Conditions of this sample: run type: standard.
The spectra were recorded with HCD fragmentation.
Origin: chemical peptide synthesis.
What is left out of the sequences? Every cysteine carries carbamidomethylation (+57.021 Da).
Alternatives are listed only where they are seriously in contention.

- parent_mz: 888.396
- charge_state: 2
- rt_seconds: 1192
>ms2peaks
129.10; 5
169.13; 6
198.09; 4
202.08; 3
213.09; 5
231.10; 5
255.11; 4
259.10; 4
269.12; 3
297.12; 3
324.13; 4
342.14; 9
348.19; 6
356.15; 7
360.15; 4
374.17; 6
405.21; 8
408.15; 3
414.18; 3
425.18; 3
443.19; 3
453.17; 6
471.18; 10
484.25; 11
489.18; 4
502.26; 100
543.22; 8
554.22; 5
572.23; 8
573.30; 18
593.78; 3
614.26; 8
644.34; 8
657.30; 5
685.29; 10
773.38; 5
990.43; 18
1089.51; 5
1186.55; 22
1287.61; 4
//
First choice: SGGGTETPVGCEAAPGGGSK
Probability correct: 0.99
Competing matches: none
Modified residues: only the fixed ones | Calculated mass: 1774.7792 Da | Explained intensity: 81% | Stretches of unproven order: S1-G3, G10-C11, G17-K20
Annotated peaks: 502.26 [y6], 1186.55 [y13], 573.30 [y7], 990.43 [y11], 484.25 [y6-H2O], 471.18 [b6-H2O], 342.14 [b5-H2O], 614.26 [internal-PVGCEA], 644.34 [y8], 543.22 [internal-PVGCE], 405.21 [y5], 572.23 [b7-H2O], 356.15 [internal-PGGGS], 348.19 [y4], 1089.51 [y12], 129.10 [y1-H2O], 213.09 [internal-TE-H2O], 231.10 [internal-TE], 773.38 [y9], 360.15 [b5], 259.10 [b4], 1287.61 [y14], 414.18 [internal-PVGC], 269.12 [internal-PGGG], 593.78 [y13(2+)], 202.08 [b3]